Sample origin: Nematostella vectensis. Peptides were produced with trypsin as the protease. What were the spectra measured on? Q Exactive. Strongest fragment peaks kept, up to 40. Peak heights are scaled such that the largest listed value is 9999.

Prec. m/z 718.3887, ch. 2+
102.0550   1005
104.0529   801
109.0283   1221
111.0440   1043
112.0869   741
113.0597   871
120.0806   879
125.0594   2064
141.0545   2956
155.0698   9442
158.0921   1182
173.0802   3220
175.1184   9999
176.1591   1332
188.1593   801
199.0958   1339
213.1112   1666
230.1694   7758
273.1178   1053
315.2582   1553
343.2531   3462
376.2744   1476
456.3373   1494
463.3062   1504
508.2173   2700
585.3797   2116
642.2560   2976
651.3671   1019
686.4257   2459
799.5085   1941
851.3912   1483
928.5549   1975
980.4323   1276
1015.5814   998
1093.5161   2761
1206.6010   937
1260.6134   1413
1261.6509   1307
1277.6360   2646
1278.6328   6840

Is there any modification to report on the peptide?
Yes. Modification list: a TMT 6/10/11-plex tag on the N-terminus.

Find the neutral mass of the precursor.
1434.763 Da, i.e. (m/z − 1.00728) × 2.

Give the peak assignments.
175.1184 y1 +R, 508.2173 y4 +SMD, 851.3912 y7 +TLE, 980.4323 y8 +E, 1093.5161 y9 +L, 343.2531 b1 +(tmt)-L, 456.3373 b2 +L, 585.3797 b3 +E, 686.4257 b4 +T, 799.5085 b5 +L, 928.5549 b6 +E, 1015.5814 b7 +S, 1261.6509 b9 +MD, 158.0921 y1-NH3, 273.1178 y2-NH3, 315.2582 a1, 102.0550 imm. E, 104.0529 imm. M, 112.0869 imm. R-NH3, 230.1694 cleaved tag

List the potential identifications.
#1 (tmt)-LLETLESMDR - almost certain, 99%

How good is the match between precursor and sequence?
m/z calculated: 718.3868. Resulting error: +2.6 ppm.

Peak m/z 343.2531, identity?
Ion: b1. m/z: 343.2531. Corresponds to the first residue (L), charge 1+.

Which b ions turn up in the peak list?
b1, b2, b3, b4, b5, b6, b7 and b9.